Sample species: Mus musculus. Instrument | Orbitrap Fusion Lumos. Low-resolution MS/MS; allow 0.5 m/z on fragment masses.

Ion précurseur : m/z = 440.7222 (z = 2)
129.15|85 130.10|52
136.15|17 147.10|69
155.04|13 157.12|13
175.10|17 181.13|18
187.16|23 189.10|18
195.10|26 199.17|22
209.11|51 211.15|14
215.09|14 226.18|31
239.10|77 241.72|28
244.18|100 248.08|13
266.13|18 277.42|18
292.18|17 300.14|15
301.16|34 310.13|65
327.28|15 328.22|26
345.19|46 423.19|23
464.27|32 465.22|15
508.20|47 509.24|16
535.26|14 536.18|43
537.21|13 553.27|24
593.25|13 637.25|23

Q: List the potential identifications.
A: (-18.01)-ECLAHTPK
Assignment confidence: secure, 99%

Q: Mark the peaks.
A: 129.15 -> y1-H2O; 147.10 -> y1; 215.09 -> b2; 226.18 -> y2-H2O; 241.72 -> y4^2; 244.18 -> y2; 300.14 -> a3; 310.13 -> b3-H2O; 328.22 -> b3 or y3-NH3; 345.19 -> y3; 535.26 -> y5-H2O; 536.18 -> b5; 537.21 -> b5 13C; 553.27 -> y5; 637.25 -> b6

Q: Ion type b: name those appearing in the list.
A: b2, b5 and b6.